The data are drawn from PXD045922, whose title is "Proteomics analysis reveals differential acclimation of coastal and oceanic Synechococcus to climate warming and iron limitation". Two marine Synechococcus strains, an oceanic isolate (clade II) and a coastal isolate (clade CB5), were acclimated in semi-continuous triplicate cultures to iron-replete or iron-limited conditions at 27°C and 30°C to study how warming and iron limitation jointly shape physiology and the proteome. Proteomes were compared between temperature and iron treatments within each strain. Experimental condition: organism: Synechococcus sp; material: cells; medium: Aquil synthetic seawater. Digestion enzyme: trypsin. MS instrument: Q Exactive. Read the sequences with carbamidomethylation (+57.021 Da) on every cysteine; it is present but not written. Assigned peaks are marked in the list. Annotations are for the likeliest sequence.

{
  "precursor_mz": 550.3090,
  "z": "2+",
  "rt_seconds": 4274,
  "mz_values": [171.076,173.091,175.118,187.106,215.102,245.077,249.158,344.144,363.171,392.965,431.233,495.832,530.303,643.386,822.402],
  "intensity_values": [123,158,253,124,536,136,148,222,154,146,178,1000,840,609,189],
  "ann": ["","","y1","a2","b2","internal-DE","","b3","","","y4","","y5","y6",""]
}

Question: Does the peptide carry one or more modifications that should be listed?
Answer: None to report.

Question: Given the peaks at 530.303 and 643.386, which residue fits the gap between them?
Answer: A difference of 113.083 is observed; it matches leucine or isoleucine (L/I), residue mass 113.084.

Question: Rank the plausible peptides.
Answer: VDELIVAQGR - 0.99

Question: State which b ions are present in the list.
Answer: b2 and b3.